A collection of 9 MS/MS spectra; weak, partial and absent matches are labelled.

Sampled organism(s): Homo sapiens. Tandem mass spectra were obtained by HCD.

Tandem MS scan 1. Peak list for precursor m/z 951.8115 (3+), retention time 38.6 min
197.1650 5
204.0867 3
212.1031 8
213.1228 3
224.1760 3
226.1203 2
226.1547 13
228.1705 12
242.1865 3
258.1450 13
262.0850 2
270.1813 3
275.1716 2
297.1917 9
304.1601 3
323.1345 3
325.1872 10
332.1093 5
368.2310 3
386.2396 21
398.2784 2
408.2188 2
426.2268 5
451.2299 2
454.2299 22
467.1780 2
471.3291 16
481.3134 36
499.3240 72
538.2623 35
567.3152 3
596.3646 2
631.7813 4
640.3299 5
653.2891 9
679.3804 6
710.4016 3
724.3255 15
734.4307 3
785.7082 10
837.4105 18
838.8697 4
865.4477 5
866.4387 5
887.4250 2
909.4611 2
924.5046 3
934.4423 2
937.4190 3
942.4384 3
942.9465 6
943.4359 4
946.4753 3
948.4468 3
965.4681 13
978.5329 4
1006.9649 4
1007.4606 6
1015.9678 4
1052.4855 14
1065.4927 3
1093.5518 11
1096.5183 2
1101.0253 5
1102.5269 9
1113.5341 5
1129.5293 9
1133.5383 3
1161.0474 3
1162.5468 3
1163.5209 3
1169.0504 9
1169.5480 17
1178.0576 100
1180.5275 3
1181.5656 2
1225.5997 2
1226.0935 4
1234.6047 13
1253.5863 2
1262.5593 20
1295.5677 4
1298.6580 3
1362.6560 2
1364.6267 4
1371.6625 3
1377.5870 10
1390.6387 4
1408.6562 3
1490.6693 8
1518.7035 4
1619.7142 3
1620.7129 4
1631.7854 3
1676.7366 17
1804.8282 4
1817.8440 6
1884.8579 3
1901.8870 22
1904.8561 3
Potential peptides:
1. TGVKLPGGLEPKGELDC(cam)HQLADSFRE: 99%
Modified residues: carbamidomethylation on C17
Formula: C123H197N35O41S
Mass error: -0.0 ppm
Neutral mass: 2852.413 Da
Interpreted peaks:
y2: 304.1601
y3: 451.2299
y3++: 226.1203
y4: 538.2623
y5: 653.2891
y6: 724.3255
y7: 837.4105
y8: 965.4681
y9: 1102.5269
y10: 1262.5593
y10++: 631.7813
y11: 1377.5870
y12: 1490.6693
y13: 1619.7142
y14: 1676.7366
y14++: 838.8697
y15: 1804.8282
y16: 1901.8870
y17++: 1015.9678
y19++: 1101.0253
y20++: 1129.5293
y21++: 1178.0576
y22++: 1234.6047
b3: 258.1450
b4: 386.2396
b5: 499.3240
y8-NH3: 948.4468
y16-NH3: 1884.8579
y16-H2O++: 942.4384
y17-H2O++: 1006.9649
y17-NH3++: 1007.4606
y21-H2O++: 1169.0504
y21-NH3++: 1169.5480
y22-H2O++: 1225.5997
y22-NH3++: 1226.0935
b4-H2O: 368.2310
b5-H2O: 481.3134
a5: 471.3291
PGG internal: 212.1031
PK internal: 226.1547
VK internal: 228.1705
KL internal: 242.1865
LPGG internal: 325.1872
GVKL internal: 398.2784
PGGLE internal: 454.2299
PKGELD internal: 640.3299
y16-H2O++ iso1: 942.9465
y13 iso1: 1620.7129

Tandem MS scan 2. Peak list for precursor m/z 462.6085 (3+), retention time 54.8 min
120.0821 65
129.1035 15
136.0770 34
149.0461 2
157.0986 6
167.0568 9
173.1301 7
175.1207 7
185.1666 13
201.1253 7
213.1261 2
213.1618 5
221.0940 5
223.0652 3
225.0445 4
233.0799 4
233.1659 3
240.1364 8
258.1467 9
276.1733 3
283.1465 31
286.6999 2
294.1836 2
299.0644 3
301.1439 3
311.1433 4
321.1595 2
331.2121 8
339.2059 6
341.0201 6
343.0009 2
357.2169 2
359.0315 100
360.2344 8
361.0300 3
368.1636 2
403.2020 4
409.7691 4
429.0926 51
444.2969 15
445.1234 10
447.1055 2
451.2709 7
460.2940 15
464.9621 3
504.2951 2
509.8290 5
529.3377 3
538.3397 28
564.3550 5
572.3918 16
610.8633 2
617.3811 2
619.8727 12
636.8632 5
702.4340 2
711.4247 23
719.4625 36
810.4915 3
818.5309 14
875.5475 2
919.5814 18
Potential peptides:
1. FYGVTVFKALKL: 90%
Modified residues: none
Formula: C70H108N14O15
Mass error: -5.9 ppm
Neutral mass: 1384.804 Da
Interpreted peaks:
y6: 719.4625
y6++: 360.2344
y7: 818.5309
y7++: 409.7691
y8: 919.5814
y8++: 460.2940
y9++: 509.8290
y10++: 538.3397
y11++: 619.8727
b2: 311.1433
b3: 368.1636
y6-NH3: 702.4340
y10-H2O++: 529.3377
y11-H2O++: 610.8633
a2: 283.1465
imm. F: 120.0821
imm. Y: 136.0770

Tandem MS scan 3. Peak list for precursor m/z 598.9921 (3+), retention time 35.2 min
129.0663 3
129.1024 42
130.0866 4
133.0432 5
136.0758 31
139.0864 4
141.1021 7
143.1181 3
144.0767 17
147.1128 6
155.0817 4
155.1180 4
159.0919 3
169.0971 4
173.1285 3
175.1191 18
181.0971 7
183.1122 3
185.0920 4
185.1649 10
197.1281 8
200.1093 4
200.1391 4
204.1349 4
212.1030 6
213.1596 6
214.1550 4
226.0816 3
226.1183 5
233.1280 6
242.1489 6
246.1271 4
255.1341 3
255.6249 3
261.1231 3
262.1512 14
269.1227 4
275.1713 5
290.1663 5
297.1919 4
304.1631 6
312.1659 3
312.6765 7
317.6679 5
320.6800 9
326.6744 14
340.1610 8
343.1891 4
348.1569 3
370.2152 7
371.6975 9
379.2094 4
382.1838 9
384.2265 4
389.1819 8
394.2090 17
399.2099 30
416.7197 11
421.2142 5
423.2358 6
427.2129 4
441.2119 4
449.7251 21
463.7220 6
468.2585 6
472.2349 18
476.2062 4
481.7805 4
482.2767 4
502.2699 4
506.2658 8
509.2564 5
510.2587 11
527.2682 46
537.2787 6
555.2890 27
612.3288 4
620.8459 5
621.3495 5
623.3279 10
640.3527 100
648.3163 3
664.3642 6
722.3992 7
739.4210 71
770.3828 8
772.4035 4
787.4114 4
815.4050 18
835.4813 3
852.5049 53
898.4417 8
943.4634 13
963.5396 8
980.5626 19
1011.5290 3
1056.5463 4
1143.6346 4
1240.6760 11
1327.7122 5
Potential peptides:
1. (carb)-AGPAKSPYQLVLQHSR: 99%
Modified residues: carbamylation on the N-terminus
Formula: C79H127N25O23
Mass error: +0.4 ppm
Neutral mass: 1793.954 Da
Interpreted peaks:
y1: 175.1191
y2: 262.1512
y3: 399.2099
y3++: 200.1093
y4: 527.2682
y5: 640.3527
y5++: 320.6800
y6: 739.4210
y6++: 370.2152
y7: 852.5049
y8: 980.5626
y9: 1143.6346
y10: 1240.6760
y10++: 620.8459
y11: 1327.7122
y11++: 664.3642
b3: 269.1227
b4: 340.1610
b5: 468.2585
b6: 555.2890
b7++: 326.6744
b8: 815.4050
b9: 943.4634
b9++: 472.2349
b10: 1056.5463
y3-NH3: 382.1838
y4-H2O: 509.2564
y4-H2O++: 255.1341
y4-NH3++: 255.6249
y5-NH3: 623.3279
y5-NH3++: 312.1659
y6-NH3: 722.3992
y7-NH3: 835.4813
y8-NH3: 963.5396
y8-H2O++: 481.7805
y8-NH3++: 482.2767
y10-NH3++: 612.3288
b5-NH3++: 226.1183
b6-H2O: 537.2787
b7-H2O++: 317.6679
b9-NH3++: 463.7220
a2: 144.0767
a8: 787.4114
PA-CO internal: 141.1021
GP internal: 155.0817
PA internal: 169.0971
SP internal: 185.0920
LV-CO internal: 185.1649
AK internal: 200.1391
LV internal: 213.1596
QL-CO internal: 214.1550
PY-CO internal: 233.1280
QL internal: 242.1489
PY internal: 261.1231
PAK internal: 297.1919
SPY internal: 348.1569
LQH internal: 379.2094
PAKS internal: 384.2265
PYQ internal: 389.1819
PYQL internal: 502.2699
imm. Y: 136.0758
y10++ iso1: 621.3495

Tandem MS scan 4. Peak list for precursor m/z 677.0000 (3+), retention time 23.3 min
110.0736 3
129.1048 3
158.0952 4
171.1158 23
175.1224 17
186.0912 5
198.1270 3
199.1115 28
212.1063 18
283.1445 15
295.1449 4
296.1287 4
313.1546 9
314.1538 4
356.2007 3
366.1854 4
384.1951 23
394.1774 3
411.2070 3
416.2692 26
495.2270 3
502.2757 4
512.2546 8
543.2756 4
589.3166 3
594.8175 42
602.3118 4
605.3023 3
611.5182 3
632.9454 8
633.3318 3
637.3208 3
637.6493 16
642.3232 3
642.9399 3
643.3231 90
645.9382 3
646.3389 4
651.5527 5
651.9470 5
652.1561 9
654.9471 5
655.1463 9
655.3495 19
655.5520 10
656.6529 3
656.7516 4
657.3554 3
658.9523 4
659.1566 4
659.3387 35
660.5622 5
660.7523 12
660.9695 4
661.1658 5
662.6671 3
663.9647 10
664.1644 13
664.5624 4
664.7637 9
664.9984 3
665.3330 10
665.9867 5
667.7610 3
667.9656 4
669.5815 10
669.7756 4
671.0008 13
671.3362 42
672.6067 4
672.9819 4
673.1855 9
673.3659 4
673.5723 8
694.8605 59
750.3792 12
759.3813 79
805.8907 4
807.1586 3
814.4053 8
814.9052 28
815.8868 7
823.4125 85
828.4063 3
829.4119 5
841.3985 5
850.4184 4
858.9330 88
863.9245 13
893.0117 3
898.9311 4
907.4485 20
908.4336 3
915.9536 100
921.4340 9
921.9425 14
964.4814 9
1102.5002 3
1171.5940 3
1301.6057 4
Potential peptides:
1. TPNAQEAEGQQ(deam)TRAAAGRAT: 80%
2. TPNAQEAEGQ(deam)QTRAAAGRAT: 10%
Neutral mass: 2027.978 Da
Interpreted peaks for the first candidate:
y10++: 502.2757
y12++: 594.8175
y13++: 659.3387
y14++: 694.8605
y15++: 759.3813
y16++: 823.4125
y17++: 858.9330
y18++: 915.9536
y19++: 964.4814
y19+++: 643.3231
b2: 199.1115
b3: 313.1546
b4: 384.1951
b5: 512.2546
y12-NH3: 1171.5940
y15-H2O++: 750.3792
y16-H2O++: 814.4053
y16-NH3++: 814.9052
y17-NH3++: 850.4184
y18-NH3++: 907.4485
b3-H2O: 295.1449
b3-NH3: 296.1287
b4-H2O: 366.1854
b5-NH3: 495.2270
a2: 171.1158
a4: 356.2007
precursor-H2O+++: 671.0008
precursor-NH3+++: 671.3362
NA-CO internal: 158.0952
NA internal: 186.0912
PN internal: 212.1063
PNA internal: 283.1445
NAQ internal: 314.1538
PNAQ internal: 411.2070

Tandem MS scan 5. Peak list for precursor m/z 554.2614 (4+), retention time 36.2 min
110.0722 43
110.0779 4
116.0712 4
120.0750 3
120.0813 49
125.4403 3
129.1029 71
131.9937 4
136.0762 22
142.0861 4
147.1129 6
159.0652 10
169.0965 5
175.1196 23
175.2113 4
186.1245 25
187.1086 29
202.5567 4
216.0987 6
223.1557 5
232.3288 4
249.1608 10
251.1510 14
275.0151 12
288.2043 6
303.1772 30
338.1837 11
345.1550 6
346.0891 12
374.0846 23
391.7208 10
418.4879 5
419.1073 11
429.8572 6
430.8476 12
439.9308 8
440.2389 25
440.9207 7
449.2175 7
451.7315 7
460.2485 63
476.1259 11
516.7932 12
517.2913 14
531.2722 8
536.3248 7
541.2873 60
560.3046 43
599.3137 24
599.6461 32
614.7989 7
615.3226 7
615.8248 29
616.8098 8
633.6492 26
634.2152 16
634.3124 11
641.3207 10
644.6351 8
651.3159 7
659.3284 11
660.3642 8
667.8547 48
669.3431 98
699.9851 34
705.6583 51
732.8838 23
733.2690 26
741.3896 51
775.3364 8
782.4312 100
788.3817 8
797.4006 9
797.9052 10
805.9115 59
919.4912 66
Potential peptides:
1. (carb)-DVC(cam)GKEFNQSSHLQTHQR: 90%
Modified residues: carbamylation on the N-terminus and carbamidomethylation on C3
Formula: C90H140N32O32S
Mass error: +6.0 ppm
Neutral mass: 2213.016 Da
Interpreted peaks:
y1: 175.1196
y2: 303.1772
y3: 440.2389
y4: 541.2873
y5: 669.3431
y6: 782.4312
y6++: 391.7208
y7: 919.4912
y7++: 460.2485
y7-NH3++: 451.7315
y11-H2O++: 659.3284
SHL internal: 338.1837
imm. H: 110.0722
imm. F: 120.0813

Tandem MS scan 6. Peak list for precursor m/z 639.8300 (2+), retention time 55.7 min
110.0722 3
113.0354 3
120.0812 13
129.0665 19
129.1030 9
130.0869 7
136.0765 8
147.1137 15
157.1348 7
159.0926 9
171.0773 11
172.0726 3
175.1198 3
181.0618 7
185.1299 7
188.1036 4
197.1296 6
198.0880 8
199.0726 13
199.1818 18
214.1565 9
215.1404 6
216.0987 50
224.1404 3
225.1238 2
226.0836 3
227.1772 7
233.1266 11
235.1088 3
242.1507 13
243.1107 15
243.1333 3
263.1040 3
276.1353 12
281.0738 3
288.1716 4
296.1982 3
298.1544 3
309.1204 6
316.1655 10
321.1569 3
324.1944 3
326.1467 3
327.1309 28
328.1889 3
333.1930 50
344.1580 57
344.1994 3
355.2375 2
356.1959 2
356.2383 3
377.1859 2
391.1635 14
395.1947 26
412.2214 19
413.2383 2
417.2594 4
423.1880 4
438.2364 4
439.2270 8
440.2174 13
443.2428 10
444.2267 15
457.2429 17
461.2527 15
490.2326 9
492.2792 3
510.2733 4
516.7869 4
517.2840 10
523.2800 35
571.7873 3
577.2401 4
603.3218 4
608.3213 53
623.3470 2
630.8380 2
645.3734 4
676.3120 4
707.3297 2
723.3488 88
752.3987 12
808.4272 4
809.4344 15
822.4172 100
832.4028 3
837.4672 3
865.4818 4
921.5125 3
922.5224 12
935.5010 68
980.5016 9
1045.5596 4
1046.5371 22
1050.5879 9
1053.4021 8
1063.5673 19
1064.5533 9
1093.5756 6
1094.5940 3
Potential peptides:
1. TNQLVDFQWK: 99%
Modified residues: none
Formula: C59H87N15O17
Mass error: +3.9 ppm
Neutral mass: 1277.645 Da
Interpreted peaks:
y1: 147.1137
y2: 333.1930
y3: 461.2527
y4: 608.3213
y5: 723.3488
y6: 822.4172
y7: 935.5010
y8: 1063.5673
b2: 216.0987
b3: 344.1580
b4: 457.2429
y1-H2O: 129.1030
y1-NH3: 130.0869
y3-H2O: 443.2428
y3-NH3: 444.2267
y8-H2O: 1045.5596
y8-NH3: 1046.5371
y8-H2O++: 523.2800
b2-H2O: 198.0880
b2-NH3: 199.0726
b3-H2O: 326.1467
b3-NH3: 327.1309
b4-H2O: 439.2270
b4-NH3: 440.2174
a2: 188.1036
a3: 316.1655
QL-CO internal: 214.1565
DF-CO internal: 235.1088
QL internal: 242.1507
NQ internal: 243.1107
DF internal: 263.1040
FQ internal: 276.1353
LVD internal: 328.1889
NQL internal: 356.1959
DFQ internal: 391.1635
VDFQ internal: 490.2326
DFQW internal: 577.2401
imm. F: 120.0812
imm. W: 159.0926
Likely also present: LLQLYLDNRK (2+), giving b2 227.1772, b3 355.2375, y3 417.2594, y5 645.3734, y7 921.5125

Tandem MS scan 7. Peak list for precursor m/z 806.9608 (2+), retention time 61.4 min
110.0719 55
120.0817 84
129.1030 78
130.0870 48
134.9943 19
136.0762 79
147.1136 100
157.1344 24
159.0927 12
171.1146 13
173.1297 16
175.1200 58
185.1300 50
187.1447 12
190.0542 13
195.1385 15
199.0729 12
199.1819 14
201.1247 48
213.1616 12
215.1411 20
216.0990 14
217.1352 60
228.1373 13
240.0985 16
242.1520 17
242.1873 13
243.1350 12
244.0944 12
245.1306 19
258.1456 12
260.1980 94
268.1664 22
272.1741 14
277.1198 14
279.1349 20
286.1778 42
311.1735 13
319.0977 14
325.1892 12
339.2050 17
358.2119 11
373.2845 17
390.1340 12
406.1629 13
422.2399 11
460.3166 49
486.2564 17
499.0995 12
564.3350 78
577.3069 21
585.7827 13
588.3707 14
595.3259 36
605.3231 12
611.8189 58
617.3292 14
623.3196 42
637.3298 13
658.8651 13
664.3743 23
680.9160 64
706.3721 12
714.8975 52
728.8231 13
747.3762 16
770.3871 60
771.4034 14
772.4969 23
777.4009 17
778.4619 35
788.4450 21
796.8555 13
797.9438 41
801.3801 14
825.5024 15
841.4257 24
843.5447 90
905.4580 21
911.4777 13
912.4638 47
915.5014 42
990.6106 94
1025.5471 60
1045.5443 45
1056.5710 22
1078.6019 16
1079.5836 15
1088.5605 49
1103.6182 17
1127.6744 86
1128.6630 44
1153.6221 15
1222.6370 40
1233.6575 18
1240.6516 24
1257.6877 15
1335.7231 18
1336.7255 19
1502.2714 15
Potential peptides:
1. ALTAEHFAALQSLLK: 99%
Modified residues: none
Formula: C74H121N19O21
Mass error: +5.3 ppm
Neutral mass: 1611.907 Da
Interpreted peaks:
y1: 147.1136
y2: 260.1980
y3: 373.2845
y4: 460.3166
y5: 588.3707
y7: 772.4969
y8: 843.5447
y9: 990.6106
y10: 1127.6744
y10++: 564.3350
y12++: 664.3743
y13++: 714.8975
b2: 185.1300
b3: 286.1778
b5: 486.2564
b6: 623.3196
b7: 770.3871
b8: 841.4257
b9: 912.4638
b10: 1025.5471
b11: 1153.6221
b11++: 577.3069
b12: 1240.6516
y1-H2O: 129.1030
y1-NH3: 130.0870
y2-H2O: 242.1873
b3-H2O: 268.1664
b4-H2O: 339.2050
b12-H2O: 1222.6370
b12-H2O++: 611.8189
b13-H2O: 1335.7231
a2: 157.1344
a6: 595.3259
SL-CO internal: 173.1297
LT-CO internal: 187.1447
SL internal: 201.1247
LT internal: 215.1411
QS internal: 216.0990
LQ internal: 242.1520
imm. H: 110.0719
imm. F: 120.0817
b13-H2O iso1: 1336.7255

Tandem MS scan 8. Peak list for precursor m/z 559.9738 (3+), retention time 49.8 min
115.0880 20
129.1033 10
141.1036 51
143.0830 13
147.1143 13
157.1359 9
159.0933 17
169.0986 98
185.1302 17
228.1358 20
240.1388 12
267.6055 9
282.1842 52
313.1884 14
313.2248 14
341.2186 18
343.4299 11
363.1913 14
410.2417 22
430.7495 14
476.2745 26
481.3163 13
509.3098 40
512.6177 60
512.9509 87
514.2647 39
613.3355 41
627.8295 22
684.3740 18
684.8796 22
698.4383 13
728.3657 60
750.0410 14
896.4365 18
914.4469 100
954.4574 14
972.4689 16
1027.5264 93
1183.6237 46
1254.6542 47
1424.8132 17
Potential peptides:
1. AAPALAGVLWDHLSEK: 99%
Modified residues: none
Formula: C77H120N20O22
Mass error: +6.5 ppm
Neutral mass: 1676.900 Da
Interpreted peaks:
y1: 147.1143
y3: 363.1913
y4: 476.2745
y5: 613.3355
y6: 728.3657
y7: 914.4469
y8: 1027.5264
y8++: 514.2647
y10: 1183.6237
y11: 1254.6542
y11++: 627.8295
y12++: 684.3740
y14+++: 512.6177
b2: 143.0830
b3: 240.1388
y1-H2O: 129.1033
y7-H2O: 896.4365
a2: 115.0880
AP-CO internal: 141.1036
AL-CO internal: 157.1359
AP internal: 169.0986
AL internal: 185.1302
AGV internal: 228.1358
PAL internal: 282.1842
ALAG internal: 313.1884
LAGV internal: 341.2186
PALAG internal: 410.2417
PALAGV internal: 509.3098
imm. W: 159.0933
y14+++ iso1: 512.9509
y12++ iso1: 684.8796

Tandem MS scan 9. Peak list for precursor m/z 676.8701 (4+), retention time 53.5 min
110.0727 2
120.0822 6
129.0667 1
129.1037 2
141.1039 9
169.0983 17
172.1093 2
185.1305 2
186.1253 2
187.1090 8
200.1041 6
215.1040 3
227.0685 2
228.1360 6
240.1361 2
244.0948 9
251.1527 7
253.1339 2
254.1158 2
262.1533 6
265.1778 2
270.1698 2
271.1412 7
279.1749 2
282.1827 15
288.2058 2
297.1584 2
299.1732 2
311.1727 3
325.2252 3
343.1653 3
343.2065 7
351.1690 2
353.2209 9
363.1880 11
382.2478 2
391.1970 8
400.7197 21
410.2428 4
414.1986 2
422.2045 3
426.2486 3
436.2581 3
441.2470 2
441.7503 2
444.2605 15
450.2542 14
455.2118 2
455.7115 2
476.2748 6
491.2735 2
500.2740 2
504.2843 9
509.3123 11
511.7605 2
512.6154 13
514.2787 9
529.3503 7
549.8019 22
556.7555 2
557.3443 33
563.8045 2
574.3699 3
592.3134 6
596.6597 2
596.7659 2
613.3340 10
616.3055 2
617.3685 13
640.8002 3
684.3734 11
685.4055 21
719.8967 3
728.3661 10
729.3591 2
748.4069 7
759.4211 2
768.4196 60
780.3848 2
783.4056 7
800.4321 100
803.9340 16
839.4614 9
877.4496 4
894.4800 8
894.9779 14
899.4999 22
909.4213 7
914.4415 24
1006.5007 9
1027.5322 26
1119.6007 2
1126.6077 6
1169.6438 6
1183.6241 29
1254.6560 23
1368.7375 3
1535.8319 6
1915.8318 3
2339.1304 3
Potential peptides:
1. RLSSLQDVQAAPALAGVLWDHLSEK: 99%
Modified residues: none
Formula: C120H194N34O37
Mass error: +6.2 ppm
Neutral mass: 2703.451 Da
Interpreted peaks:
y3: 363.1880
y4: 476.2748
y5: 613.3340
y6: 728.3661
y7: 914.4415
y8: 1027.5322
y9: 1126.6077
y9++: 563.8045
y10: 1183.6241
y10++: 592.3134
y11: 1254.6560
y12++: 684.3734
y13++: 719.8967
y14: 1535.8319
y14++: 768.4196
y14+++: 512.6154
y15++: 803.9340
b4: 444.2605
b5: 557.3443
b5++: 279.1749
b6: 685.4055
b6++: 343.2065
b7: 800.4321
b7++: 400.7197
b8: 899.4999
b8++: 450.2542
b9++: 514.2787
b10++: 549.8019
b11: 1169.6438
b17++: 839.4614
y1-H2O: 129.1037
y14-H2O++: 759.4211
y17-H2O++: 894.4800
y17-NH3++: 894.9779
b4-H2O: 426.2486
b5-H2O++: 270.1698
b8-H2O++: 441.2470
a5: 529.3503
AG internal: 129.0667
AP-CO internal: 141.1039
AP internal: 169.0983
QA-CO internal: 172.1093
AL internal: 185.1305
DV-CO internal: 187.1090
QA internal: 200.1041
DV internal: 215.1040
VQ internal: 228.1360
AAP internal: 240.1361
QD internal: 244.0948
HL internal: 251.1527
QAA internal: 271.1412
PAL internal: 282.1827
VQA internal: 299.1732
AAPA internal: 311.1727
QDV internal: 343.1653
APAL internal: 353.2209
PALAG internal: 410.2428
DVQA internal: 414.1986
PALAGV internal: 509.3123
imm. H: 110.0727
b8-H2O++ iso1: 441.7503